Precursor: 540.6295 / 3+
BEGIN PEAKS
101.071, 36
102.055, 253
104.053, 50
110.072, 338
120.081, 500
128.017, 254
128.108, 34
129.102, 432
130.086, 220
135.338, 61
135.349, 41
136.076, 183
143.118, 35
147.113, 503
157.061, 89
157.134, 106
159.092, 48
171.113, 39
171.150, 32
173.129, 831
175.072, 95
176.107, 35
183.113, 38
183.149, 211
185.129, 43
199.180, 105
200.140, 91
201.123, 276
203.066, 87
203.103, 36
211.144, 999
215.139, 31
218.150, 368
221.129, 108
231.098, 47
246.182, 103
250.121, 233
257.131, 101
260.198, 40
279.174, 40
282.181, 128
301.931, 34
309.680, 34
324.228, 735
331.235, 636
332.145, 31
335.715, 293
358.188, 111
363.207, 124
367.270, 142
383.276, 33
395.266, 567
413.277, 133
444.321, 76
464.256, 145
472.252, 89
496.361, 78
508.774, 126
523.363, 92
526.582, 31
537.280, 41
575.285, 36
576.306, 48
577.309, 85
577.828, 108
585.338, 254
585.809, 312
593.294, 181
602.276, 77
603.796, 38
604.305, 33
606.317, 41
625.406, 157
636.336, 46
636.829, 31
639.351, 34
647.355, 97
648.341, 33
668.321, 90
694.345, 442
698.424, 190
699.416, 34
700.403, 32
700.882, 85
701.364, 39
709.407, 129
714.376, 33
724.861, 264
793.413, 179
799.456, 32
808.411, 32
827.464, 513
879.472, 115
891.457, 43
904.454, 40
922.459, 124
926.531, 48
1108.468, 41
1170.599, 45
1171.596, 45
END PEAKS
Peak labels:
imm E: 102.055
y1-H2O: 129.102
y1-NH3: 130.086
y1: 147.113
a2: 175.072
b2: 203.066
y2: 250.121
internal TET: 332.145
y3: 363.207
internal LRL: 383.276
y4: 464.256
b4: 472.252
internal LRLI: 496.361
y5-H2O: 575.285
b5: 585.338
y5: 593.294
y6: 694.345
b6: 698.424
y12-H2O++: 700.403
y12++: 709.407
y7: 793.413
b7: 827.464
y8-H2O: 904.454
y8: 922.459
b8: 926.531
Peptide matches: {"SDLRLIEVTETICK": 0.99}
PTMs: none | Share of listed intensity explained: 30% | Backbone bonds with an ion: 11 of 13 | Protein: Protein canopy homolog 3 (Cnpy3, Q9DAU1) | Position in protein: 92-105 | Species: Mus musculus | Observed mass: 1618.867 Da

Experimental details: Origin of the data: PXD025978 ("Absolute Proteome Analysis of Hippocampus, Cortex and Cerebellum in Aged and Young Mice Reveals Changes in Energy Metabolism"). Source organism: Mus musculus. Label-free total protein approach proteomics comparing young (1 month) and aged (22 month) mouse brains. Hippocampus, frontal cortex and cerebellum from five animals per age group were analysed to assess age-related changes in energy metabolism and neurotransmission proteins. Conditions of this sample: strain: C57BL/10J; extract: SDS lysate, MED FASP LysC and trypsin digest. For digestion, trypsin was used. MS/MS on Q Exactive HF, fragmentation by HCD.